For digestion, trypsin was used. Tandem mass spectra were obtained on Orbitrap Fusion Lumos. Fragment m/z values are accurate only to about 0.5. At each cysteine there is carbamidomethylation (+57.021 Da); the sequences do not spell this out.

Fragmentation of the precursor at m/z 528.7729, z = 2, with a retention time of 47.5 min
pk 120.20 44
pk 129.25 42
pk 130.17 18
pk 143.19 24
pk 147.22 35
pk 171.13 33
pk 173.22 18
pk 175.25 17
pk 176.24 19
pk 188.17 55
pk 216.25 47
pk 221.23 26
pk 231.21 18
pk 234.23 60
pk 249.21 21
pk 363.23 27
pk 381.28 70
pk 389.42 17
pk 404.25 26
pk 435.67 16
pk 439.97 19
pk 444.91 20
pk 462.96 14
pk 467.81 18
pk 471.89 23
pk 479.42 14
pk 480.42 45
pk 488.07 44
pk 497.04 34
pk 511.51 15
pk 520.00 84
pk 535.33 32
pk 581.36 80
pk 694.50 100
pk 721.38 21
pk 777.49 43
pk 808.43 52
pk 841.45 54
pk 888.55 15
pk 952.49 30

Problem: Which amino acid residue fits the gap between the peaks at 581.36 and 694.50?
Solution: The step is 113.14; leucine or isoleucine (L/I) has residue mass 113.08 and matches it.

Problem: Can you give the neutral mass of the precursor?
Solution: Taking the proton mass 1.00728 off the m/z and then multiplying by 2 gives 1055.531 Da.

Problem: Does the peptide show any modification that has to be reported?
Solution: Yes, the peptide bears oxidation on M3.

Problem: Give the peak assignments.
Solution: 147.22 is y1 +K, 234.23 is y2 +S, 381.28 is y3 +F, 480.42 is y4 +V, 581.36 is y5 +T, 694.50 is y6 +L, 841.45 is y7 +M[Oxidation], 471.89 is y8++ +T, 216.25 is b2 +NT, 363.23 is b3 +M[Oxidation], 129.25 is y1-H2O, 462.96 is y8-H2O++, 188.17 is a2, 520.00 is parent-H2O++, 120.20 is imm F

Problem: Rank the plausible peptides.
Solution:
1. NTM[Oxidation]LTVFSK (confidence 99%)